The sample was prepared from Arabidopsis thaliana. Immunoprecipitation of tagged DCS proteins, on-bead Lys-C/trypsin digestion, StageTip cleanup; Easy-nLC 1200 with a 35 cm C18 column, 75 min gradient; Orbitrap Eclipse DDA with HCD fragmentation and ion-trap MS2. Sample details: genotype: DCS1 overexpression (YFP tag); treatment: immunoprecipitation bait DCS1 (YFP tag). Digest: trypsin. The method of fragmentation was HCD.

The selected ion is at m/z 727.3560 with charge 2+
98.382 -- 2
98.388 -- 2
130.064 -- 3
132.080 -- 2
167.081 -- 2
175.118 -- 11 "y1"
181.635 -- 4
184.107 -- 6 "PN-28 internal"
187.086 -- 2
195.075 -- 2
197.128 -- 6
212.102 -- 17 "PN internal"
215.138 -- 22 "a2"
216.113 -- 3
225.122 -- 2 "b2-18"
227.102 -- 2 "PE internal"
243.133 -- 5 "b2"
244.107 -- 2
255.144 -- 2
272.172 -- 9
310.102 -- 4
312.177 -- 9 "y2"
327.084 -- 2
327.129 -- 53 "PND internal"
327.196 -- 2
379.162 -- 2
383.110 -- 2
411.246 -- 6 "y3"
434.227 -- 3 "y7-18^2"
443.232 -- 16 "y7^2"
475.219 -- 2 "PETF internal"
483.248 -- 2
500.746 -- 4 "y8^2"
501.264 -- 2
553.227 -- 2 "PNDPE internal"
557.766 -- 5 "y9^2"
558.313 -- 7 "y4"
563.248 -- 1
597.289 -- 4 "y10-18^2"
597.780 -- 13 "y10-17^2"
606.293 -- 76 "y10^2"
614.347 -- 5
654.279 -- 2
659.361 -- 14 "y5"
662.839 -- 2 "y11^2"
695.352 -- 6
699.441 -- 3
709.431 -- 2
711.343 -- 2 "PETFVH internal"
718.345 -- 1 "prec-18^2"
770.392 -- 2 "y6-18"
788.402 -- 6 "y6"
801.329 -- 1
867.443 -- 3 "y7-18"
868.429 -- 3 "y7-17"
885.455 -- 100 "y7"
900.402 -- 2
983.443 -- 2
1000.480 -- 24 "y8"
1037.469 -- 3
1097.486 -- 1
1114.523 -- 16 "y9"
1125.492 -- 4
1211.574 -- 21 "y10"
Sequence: ELPNDPETFVHR
Confidence: 0.99
Calculated mass: 1452.6997 Da; Share of listed intensity explained: 84%; Cleavages seen: 11 of 11; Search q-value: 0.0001; Precursor neutral mass: 1452.697 Da; Peptide ends: one end was not made by the enzyme